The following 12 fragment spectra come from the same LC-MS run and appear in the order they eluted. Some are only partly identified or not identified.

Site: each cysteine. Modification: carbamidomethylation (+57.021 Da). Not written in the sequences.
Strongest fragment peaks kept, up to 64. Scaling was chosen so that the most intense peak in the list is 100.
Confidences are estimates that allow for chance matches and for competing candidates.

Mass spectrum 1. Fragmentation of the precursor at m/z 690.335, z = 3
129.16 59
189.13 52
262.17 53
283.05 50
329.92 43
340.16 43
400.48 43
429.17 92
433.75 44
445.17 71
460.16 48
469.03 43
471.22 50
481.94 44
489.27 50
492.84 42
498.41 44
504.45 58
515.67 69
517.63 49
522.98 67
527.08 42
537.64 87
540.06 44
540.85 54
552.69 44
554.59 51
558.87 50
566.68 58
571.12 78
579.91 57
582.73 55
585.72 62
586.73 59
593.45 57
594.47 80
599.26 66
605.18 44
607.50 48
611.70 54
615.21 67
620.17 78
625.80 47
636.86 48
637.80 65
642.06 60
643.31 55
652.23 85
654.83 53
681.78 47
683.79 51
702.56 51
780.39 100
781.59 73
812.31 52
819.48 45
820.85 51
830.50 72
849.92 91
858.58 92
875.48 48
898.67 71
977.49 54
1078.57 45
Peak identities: 429.17 y4, 780.39 y7 +PSS[Phospho], 830.50 y14^2, 820.85 b15^2, 652.23 b7 or y11^2
Best candidate: TGPGPEINKEEHPSS[Phospho]PGKK
Estimated probability: 0.80
Next best: TGPGPEINKEEHPS[Phospho]SPGKK (prob. 0.10)

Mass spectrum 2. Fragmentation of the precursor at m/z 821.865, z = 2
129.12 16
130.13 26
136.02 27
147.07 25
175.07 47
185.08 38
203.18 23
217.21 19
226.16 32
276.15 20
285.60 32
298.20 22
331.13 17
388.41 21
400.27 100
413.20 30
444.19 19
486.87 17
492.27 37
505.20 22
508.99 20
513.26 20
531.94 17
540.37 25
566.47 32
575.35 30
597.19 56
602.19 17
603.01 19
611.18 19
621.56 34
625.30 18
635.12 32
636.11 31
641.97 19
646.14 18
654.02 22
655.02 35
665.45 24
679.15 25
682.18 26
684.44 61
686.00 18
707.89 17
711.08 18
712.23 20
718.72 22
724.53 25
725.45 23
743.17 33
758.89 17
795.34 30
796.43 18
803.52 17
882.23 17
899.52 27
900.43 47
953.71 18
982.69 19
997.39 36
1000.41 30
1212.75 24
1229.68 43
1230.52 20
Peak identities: 400.27 y3 +PQR, 997.39 y9, 203.18 b2 +TT, 646.14 b6, 540.37 y5-98, 597.19 y6-98, 684.44 y7-98, 899.52 y9-98, 1000.41 y10-98, 1229.68 y12-98, 185.08 b2-18, 298.20 b3-18, 413.20 b4-18, 175.07 y1 or a2, 1230.52 y12-98+i
Best candidate: TTIDNTSQSGAS[Phospho]PQR
Estimated probability: 0.95
Next best: none
Elemental formula: C61H104N21O30P
Bond coverage: 3 of 14

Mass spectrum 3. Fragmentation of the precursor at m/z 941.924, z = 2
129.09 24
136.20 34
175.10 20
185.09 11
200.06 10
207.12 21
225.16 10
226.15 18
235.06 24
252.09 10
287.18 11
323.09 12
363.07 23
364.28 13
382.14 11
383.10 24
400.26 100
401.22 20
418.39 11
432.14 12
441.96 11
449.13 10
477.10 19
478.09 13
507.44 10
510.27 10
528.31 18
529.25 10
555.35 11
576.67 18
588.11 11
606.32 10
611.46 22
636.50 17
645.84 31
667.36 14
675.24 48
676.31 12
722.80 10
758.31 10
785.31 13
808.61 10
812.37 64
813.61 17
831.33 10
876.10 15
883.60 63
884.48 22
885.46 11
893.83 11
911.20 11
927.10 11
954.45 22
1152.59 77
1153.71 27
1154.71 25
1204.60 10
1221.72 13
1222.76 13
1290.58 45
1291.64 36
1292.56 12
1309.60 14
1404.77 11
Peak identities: 175.10 y1 +R, 400.26 y3 +PQ, 528.31 y4 +Q, 675.24 y5 +F, 812.37 y6 +H, 883.60 y7 +A, 954.45 y8 +A, 1152.59 y10 +PT, 576.67 y10^2, 235.06 b2 +YA, 363.07 b3 +Q, 477.10 b4 +N, 382.14 y3-18, 383.10 y3-17, 510.27 y4-18, 1221.72 y11-98, 611.46 y11-98^2, 831.33 b8-98, 911.20 b8-18, 207.12 a2, 449.13 a4, 401.22 y3+i, 676.31 y5+i, 884.48 y7+i, 1153.71 y10+i
Best candidate: YAQNSS[Phospho]PTAAHFQPQR
Estimated probability: 0.95
Next best: none
Elemental formula: C78H116N25O28P
Bond coverage: 11 of 15

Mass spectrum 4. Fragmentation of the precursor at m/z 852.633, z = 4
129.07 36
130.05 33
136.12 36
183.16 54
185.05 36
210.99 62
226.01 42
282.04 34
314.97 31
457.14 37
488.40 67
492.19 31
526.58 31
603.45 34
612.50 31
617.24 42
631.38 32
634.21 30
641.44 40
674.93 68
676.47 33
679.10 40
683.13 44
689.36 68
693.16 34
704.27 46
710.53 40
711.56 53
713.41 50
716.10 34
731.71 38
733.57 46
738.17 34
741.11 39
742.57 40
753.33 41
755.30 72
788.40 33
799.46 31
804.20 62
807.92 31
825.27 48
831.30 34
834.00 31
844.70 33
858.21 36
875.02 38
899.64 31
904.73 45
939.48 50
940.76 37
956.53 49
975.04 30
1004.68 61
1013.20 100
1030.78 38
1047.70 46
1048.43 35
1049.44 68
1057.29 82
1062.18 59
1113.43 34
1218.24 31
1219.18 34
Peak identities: 488.40 y4, 603.45 y5 +D, 956.53 y8 +PQQ, 1062.18 y18^2, 457.14 b5, 788.40 b8 +DES, 129.07 y1-18
Best candidate: AADQADESSPLLSPSNS[Phospho]NHPSEHPQQDLNNK
Estimated probability: 0.35
Next best: AADQADESSPLLS[Phospho]PSNSNHPSEHPQQDLNNK (prob. 0.20); AADQADESSPLLSPS[Phospho]NSNHPSEHPQQDLNNK (prob. 0.20); AADQADESS[Phospho]PLLSPSNSNHPSEHPQQDLNNK (prob. 0.05)

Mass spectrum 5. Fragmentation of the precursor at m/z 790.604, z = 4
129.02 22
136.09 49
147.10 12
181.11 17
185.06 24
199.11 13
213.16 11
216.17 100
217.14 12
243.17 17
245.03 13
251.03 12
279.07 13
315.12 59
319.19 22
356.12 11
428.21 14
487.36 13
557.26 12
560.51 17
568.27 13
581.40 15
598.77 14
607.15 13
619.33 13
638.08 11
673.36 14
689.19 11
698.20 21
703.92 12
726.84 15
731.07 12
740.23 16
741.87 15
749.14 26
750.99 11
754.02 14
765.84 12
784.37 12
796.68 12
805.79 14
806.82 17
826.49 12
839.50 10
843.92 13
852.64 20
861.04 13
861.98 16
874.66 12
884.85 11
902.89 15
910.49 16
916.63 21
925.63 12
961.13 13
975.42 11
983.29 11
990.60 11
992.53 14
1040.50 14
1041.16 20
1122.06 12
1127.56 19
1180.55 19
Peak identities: 147.10 y1 +K, 319.19 y3 +TA, 560.51 y5 +KI, 990.60 y9, 1127.56 y10 +H, 1041.16 y18^2, 216.17 b2 +SQ, 315.12 b3 +V, 428.21 b4 +I, 557.26 b5 +E, 199.11 b2-17, 784.37 b7-17, 136.09 imm. Y
Best candidate: SQVIEEDYDDEQNTS[Phospho]AQHVESDKITAK
Estimated probability: 0.70
Next best: SQVIEEDYDDEQNT[Phospho]SAQHVESDKITAK (prob. 0.20); SQVIEEDYDDEQNTSAQHVES[Phospho]DKITAK (prob. 0.10)

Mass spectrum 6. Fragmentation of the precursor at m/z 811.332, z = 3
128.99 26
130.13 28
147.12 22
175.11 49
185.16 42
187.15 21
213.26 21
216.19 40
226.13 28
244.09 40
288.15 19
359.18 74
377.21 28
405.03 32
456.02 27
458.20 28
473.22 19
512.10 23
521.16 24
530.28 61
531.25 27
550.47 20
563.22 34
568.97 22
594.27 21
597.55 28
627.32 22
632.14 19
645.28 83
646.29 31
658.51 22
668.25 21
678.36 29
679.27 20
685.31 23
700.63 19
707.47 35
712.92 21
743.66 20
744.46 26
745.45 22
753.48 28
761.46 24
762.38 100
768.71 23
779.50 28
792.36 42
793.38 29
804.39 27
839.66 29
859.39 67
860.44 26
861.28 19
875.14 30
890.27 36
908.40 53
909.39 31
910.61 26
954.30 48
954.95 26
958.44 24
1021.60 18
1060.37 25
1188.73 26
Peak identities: 147.12 y1 +K, 377.21 y3 +TE, 563.22 y5 +GE, 678.36 y6 +D, 779.50 y7 +T, 908.40 y8 +E, 1021.60 y9 +I, 568.97 y10^2 +D, 244.09 b2 +NE, 359.18 b3 +D, 458.20 b4 +V, 685.31 b6 +NI, 130.13 y1-17, 761.46 y7-18, 226.13 b2-18, 954.95 b17-18^2, 216.19 a2, 859.39 a8, 909.39 y8+i
Best candidate: NEDVNIDSNQS[Phospho]DIETDGETEK
Estimated probability: 0.65
Next best: NEDVNIDS[Phospho]NQSDIETDGETEK (prob. 0.30)

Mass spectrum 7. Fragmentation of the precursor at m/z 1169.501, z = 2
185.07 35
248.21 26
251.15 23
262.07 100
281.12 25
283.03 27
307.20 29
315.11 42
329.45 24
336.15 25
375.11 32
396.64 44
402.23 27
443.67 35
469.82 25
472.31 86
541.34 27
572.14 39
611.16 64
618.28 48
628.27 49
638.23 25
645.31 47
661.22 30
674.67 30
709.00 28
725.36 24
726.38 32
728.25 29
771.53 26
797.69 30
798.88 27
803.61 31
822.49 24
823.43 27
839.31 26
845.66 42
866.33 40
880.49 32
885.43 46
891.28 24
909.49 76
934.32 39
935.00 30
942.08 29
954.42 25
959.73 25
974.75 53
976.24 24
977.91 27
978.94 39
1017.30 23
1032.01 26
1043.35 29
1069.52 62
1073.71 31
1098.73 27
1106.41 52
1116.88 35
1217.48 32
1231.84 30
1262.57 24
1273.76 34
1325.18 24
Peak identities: 262.07 y2 +SR, 375.11 y3 +I, 472.31 y4 +P, 726.38 y6 +SS[Phospho], 823.43 y7 +P, 935.00 y17^2, 628.27 b7, 839.31 b9 +PN, 541.34 y5-98, 909.49 y9-98, 977.91 y19-98^2, 822.49 b9-17, 725.36 b8 or y7-98
Best candidate: TSPSPTGPNPNNS[Phospho]PSPSS[Phospho]PISR
Estimated probability: 0.70
Next best: TSPSPTGPNPNNS[Phospho]PS[Phospho]PSSPISR (prob. 0.10); TSPSPTGPNPNNS[Phospho]PSPS[Phospho]SPISR (prob. 0.05); TSPSPTGPNPNNSPS[Phospho]PSS[Phospho]PISR (prob. 0.05)

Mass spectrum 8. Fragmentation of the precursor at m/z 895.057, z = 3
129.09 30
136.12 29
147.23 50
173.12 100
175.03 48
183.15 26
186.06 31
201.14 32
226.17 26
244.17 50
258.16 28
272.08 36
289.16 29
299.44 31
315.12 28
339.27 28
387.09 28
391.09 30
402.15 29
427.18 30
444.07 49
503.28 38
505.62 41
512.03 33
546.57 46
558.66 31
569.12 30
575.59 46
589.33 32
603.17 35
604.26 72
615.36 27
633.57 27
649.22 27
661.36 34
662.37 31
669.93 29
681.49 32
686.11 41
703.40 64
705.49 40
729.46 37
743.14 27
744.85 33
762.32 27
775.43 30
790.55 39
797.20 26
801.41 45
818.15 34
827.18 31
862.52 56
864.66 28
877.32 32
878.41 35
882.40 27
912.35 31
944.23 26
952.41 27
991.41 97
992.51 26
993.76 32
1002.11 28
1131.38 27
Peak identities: 175.03 y1 +R, 289.16 y2 +N, 402.15 y3 +I, 503.28 y4 +T, 604.26 y5 +T, 703.40 y6 +V, 790.55 y7 +S, 877.32 y8 +S, 201.14 b2 +TV, 272.08 b3 +A, 183.15 b2-18, 569.12 b6-17, 173.12 a2, 244.17 a3, 315.12 a4, 862.52 parent-98^3
Best candidate: TVAADQSATAPS[Phospho]S[Phospho]PTM[Oxidation]NSSVTTINR
Estimated probability: 0.25
Next best: TVAADQSATAPSS[Phospho]PT[Phospho]M[Oxidation]NSSVTTINR (prob. 0.20); TVAADQS[Phospho]ATAPSS[Phospho]PTM[Oxidation]NSSVTTINR (prob. 0.15); TVAADQSAT[Phospho]APSS[Phospho]PTM[Oxidation]NSSVTTINR (prob. 0.15)

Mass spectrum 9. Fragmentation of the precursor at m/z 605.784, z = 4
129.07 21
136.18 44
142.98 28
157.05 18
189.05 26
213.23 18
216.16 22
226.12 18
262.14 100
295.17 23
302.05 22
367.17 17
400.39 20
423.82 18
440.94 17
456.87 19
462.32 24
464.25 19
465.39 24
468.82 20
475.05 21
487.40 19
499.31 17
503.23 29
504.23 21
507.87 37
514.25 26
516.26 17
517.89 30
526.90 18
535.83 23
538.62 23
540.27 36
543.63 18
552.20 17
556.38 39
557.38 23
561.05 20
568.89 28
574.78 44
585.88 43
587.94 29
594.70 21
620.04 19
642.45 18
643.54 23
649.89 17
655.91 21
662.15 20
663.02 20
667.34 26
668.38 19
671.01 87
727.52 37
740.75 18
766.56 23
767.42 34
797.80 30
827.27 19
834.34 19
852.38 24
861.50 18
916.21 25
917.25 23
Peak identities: 262.14 y2 +SR, 514.25 y4 +HD, 400.39 y6^2 +ER, 585.88 y9^2 +LEE, 642.45 y10^2 +I, 671.01 y11^2 +G, 727.52 y12^2 +L, 189.05 b2 +ST
Best candidate: STMGPQS[Phospho]PTLGILEEERHDSR
Estimated probability: 0.90
Next best: none
Elemental formula: C96H159N30O39PS
Bond coverage: 8 of 20

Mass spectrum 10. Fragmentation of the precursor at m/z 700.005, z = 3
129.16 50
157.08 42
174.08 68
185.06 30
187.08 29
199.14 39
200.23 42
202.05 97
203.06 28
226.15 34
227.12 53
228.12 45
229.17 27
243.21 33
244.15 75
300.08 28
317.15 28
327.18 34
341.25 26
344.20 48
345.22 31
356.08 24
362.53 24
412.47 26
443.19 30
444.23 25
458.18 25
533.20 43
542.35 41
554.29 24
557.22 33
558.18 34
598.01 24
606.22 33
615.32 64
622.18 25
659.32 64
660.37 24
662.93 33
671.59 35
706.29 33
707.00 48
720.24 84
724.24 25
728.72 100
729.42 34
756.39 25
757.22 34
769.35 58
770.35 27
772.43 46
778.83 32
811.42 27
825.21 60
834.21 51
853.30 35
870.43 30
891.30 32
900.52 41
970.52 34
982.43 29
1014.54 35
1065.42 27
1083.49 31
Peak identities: 443.19 y3 +TS[Phospho]R, 542.35 y4 +V, 757.22 y6 +TN, 870.43 y7 +L, 557.22 y9^2 +NK, 720.24 y12^2 +LDV, 891.30 y15^2 +QVD, 202.05 b2 +NS, 317.15 b3 +D, 659.32 b6 +QVD, 772.43 b7 +L, 671.59 b12^2, 157.08 y1-18, 244.15 y2-98, 185.06 b2-17, 300.08 b3-17, 174.08 a2, 778.83 b14^2 or y14-98^2, 660.37 b6+i
Best candidate: NSDQVDLDVNKLTNVTS[Phospho]R
Estimated probability: 0.95
Next best: none
Elemental formula: C82H141N26O36P
Bond coverage: 9 of 17

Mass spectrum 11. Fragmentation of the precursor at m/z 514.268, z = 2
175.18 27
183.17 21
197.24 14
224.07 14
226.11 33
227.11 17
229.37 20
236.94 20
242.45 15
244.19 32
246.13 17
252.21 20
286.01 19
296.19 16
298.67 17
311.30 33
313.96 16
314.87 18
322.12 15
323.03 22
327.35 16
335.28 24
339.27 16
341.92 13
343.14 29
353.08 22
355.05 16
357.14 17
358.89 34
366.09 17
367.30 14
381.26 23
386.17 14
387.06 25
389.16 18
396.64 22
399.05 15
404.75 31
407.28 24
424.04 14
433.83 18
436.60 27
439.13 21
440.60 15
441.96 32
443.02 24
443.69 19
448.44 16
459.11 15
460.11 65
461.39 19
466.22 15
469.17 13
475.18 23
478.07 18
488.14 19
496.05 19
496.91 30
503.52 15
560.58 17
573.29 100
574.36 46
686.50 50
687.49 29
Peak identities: 175.18 y1 +R, 246.13 y2 +A, 358.89 y3 +L, 460.11 y4 +T, 573.29 y5 +L, 686.50 y6 +I, 341.92 b3 +S[Phospho]SS, 236.94 b2-18, 244.19 b3-98, 357.14 b4-98, 313.96 a3, 574.36 y5+i
Best candidate: S[Phospho]SSILTLAR
Estimated probability: 0.70
Next best: SS[Phospho]SILTLAR (prob. 0.25)

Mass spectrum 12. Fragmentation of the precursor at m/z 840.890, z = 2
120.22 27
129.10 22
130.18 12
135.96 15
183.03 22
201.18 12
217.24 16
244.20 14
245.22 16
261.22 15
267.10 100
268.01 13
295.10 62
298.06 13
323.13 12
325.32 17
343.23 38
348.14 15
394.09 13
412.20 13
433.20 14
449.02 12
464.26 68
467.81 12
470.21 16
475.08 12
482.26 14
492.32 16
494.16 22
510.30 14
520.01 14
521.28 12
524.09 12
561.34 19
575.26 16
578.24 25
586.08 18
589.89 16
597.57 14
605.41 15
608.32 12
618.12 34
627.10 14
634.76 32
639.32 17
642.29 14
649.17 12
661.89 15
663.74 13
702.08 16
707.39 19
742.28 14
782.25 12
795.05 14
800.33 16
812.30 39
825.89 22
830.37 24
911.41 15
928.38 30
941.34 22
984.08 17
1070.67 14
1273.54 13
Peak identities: 343.23 y3 +PVK, 510.30 y4 +S[Phospho], 928.38 y8, 1273.54 y11 +SEE, 295.10 b2 +FF, 129.10 y1-18, 412.20 y4-98, 830.37 y8-98, 911.41 y8-17, 267.10 a2
Best candidate: FFISEEPSFSS[Phospho]PVK
Estimated probability: 0.90
Next best: none
Elemental formula: C76H110N15O26P
Bond coverage: 5 of 13

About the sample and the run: The material is from Saccharomyces cerevisiae. Enzyme: trypsin. Which instrument? Orbitrap Fusion Lumos. Fragment masses are of low resolution, good to about 0.5 m/z.